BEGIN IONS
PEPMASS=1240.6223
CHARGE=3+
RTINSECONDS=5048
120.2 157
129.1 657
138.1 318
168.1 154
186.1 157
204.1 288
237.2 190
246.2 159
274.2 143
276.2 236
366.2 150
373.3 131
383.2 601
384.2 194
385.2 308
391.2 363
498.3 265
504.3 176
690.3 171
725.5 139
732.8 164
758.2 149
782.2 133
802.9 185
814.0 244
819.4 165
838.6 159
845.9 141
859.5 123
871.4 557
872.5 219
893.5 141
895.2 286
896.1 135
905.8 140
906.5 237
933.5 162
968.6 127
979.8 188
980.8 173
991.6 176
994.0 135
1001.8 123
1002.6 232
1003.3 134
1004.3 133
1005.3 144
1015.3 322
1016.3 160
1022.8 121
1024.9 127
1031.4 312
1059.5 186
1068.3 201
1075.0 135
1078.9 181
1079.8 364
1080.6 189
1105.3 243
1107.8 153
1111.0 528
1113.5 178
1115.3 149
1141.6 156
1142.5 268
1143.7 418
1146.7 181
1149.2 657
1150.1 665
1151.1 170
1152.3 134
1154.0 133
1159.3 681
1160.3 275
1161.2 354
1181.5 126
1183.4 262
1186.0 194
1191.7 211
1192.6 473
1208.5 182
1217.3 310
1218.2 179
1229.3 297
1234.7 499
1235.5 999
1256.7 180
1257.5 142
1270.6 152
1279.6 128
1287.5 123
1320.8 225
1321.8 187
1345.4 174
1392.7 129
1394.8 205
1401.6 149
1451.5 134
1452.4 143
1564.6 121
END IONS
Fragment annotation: no ion series assigned
Candidate sequences: unidentified
Measured neutral mass: 3718.845 Da

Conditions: Sample source (organism): Homo sapiens. Experimental condition: material: cerebrospinal fluid; clinical group: non-pregnant. The digesting enzyme was trypsin. MS/MS on Orbitrap Fusion Lumos, fragmentation by HCD. Fragments were measured at unit resolution, so match them within 0.5 m/z.